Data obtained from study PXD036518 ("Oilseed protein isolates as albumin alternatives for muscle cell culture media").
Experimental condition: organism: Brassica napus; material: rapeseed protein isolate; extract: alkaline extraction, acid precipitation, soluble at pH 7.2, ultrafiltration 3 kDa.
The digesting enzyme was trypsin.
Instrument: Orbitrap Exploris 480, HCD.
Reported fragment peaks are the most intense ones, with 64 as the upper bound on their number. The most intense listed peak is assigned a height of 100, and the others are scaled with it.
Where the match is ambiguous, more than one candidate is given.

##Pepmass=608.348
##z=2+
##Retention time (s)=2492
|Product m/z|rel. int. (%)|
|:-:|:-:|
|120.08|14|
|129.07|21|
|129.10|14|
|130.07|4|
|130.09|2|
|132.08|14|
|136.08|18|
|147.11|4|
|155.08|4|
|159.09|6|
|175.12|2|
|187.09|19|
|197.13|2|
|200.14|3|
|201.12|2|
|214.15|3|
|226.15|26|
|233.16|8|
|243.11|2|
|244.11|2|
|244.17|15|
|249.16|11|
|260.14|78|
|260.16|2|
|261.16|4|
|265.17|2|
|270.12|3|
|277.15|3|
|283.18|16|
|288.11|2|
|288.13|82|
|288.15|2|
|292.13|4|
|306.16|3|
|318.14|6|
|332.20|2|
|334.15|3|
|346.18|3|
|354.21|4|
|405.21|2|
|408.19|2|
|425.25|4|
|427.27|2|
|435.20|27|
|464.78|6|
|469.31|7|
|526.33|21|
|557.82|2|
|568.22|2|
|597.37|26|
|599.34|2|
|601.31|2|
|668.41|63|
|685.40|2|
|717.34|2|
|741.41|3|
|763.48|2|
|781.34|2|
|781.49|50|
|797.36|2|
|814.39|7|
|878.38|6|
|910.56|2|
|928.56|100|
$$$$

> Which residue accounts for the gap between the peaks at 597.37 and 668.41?
The interval measures 71.04 and matches alanine (A), residue mass 71.04.

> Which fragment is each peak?
147.11,y1
244.17,y2
469.31,y4
526.33,y5
597.37,y6
668.41,y7
781.49,y8
928.56,y9
464.78,y9(2+)
557.82,y10(2+)
288.13,b2
435.20,b3
129.10,y1-H2O
130.09,y1-NH3
226.15,y2-H2O
270.12,b2-H2O
601.31,b5-H2O
260.14,a2
599.34,parent-H2O(2+)
129.07,int(AG)
155.08,int(GP)
233.16,int(FI-CO)
261.16,int(FI)
283.18,int(GPK)
306.16,int(WF-CO)
332.20,int(FIA)
334.15,int(WF)
354.21,int(AGPK)
120.08,F immonium
159.09,W immonium

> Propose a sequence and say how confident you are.
  TWFIAAGPKPK (99%)
Likely also present: IYQIAKNLPNVC[Carbamidomethyl]NM[Oxidation]K (3+, m/z 607.98): b2 277.15, b3 405.21, y3 408.19, y4 568.22, y7 878.38